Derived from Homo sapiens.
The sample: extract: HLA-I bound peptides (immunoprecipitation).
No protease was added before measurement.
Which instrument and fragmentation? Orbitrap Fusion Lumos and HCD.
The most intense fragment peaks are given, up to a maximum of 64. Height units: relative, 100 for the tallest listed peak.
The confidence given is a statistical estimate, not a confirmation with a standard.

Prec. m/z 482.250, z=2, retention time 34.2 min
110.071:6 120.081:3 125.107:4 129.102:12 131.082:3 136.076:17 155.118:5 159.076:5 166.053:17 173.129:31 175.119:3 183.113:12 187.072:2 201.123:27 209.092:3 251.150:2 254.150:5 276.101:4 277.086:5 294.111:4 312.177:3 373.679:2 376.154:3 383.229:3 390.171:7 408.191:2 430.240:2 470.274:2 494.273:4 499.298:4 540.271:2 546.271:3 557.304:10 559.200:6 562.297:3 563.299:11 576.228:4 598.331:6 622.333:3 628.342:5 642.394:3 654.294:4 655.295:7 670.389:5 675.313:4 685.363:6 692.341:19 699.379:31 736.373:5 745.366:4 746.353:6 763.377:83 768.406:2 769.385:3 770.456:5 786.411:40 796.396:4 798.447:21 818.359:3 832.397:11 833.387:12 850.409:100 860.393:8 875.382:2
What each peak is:
m/z 166.05: y1
m/z 294.11: y2
m/z 563.30: y4
m/z 692.34: y5
m/z 763.38: y6
m/z 850.41: y7
m/z 201.12: b2
m/z 557.30: b5
m/z 670.39: b6
m/z 798.45: b7
m/z 276.10: y2-H2O
m/z 277.09: y2-NH3
m/z 390.17: y3-NH3
m/z 499.30: y4-CH4SO
m/z 546.27: y4-NH3
m/z 628.34: y5-CH4SO
m/z 675.31: y5-NH3
m/z 699.38: y6-CH4SO
m/z 745.37: y6-H2O
m/z 746.35: y6-NH3
m/z 373.68: y6-NH3^2
m/z 786.41: y7-CH4SO
m/z 832.40: y7-H2O
m/z 833.39: y7-NH3
m/z 183.11: b2-H2O
m/z 254.15: b3-H2O
m/z 173.13: a2
m/z 642.39: a6
m/z 770.46: a7
m/z 131.08: SA-CO internal
m/z 159.08: SA internal
m/z 470.27: AERL internal
Peptide: LSAERLQM(ox)
Reliability: 0.99
Next best: -
Chemical formula: C39H70N12O14S; Matched intensity: 78%; Bonds covered: 7 of 7; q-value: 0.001; Protein match: Genetic suppressor element 1 (GSE1, Q14687); Residues: 326-333; Neutral mass: 962.485 Da; Order not shown by the fragments: none